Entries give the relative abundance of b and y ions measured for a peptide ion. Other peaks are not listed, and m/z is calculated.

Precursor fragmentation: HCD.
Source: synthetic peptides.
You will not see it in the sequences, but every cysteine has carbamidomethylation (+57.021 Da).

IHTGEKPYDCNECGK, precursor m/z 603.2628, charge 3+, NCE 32
147.11 10 y1; 204.13 14 y2; 251.15 81 b2; 352.20 9 b3;
364.16 18 y3; 493.21 5 y4; 521.25 2 b9^2+; 571.72 20 y9^2+;
607.25 5 y5; 635.76 13 y10^2+; 722.81 4 b12^2+; 728.80 22 y12^2+;
767.28 21 y6; 779.32 100 y13^2+; 847.85 8 y14^2+; 882.31 20 y7;
1045.37 10 y8; 1142.42 64 y9; 1270.52 2 y10

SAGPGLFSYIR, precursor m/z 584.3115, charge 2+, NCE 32
159.08 17 b2; 175.12 18 y1; 216.10 10 b3; 288.20 5 y2;
313.15 1 b4; 370.17 2 b5; 451.27 8 y3; 476.77 89 y8^2+;
483.26 5 b6; 505.28 37 y9^2+; 538.30 40 y4; 685.37 100 y5;
798.45 19 y6; 855.47 37 y7; 952.53 17 y8; 1009.55 19 y9

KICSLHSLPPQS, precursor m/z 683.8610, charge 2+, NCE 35
106.05 2 y1; 234.11 5 y2; 242.19 2 b2; 331.16 37 y3;
370.20 4 b6^2+; 413.72 9 b7^2+; 428.21 100 y4; 470.26 4 b8^2+;
518.78 7 b9^2+; 541.30 2 y5; 567.31 2 b10^2+; 602.33 4 b5;
631.34 2 b11^2+; 739.39 7 b6; 765.39 2 y7; 826.42 7 b7;
939.51 23 b8; 1036.56 2 b9

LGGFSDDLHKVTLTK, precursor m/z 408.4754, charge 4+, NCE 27
147.11 5 y1; 171.11 5 b2; 228.13 2 b3; 248.16 7 y2;
313.87 3 y8^3+; 345.23 1 y6^2+; 361.24 2 y3; 413.76 10 y7^2+;
419.57 1 y11^3+; 462.29 5 y4; 468.59 12 y12^3+; 470.30 8 y8^2+;
487.60 1 y13^3+; 506.60 2 y14^3+; 527.82 10 y9^2+; 561.36 5 y5;
585.33 21 y10^2+; 628.85 100 y11^2+; 689.46 7 y6; 702.38 15 y12^2+;
730.89 1 y13^2+; 826.51 5 y7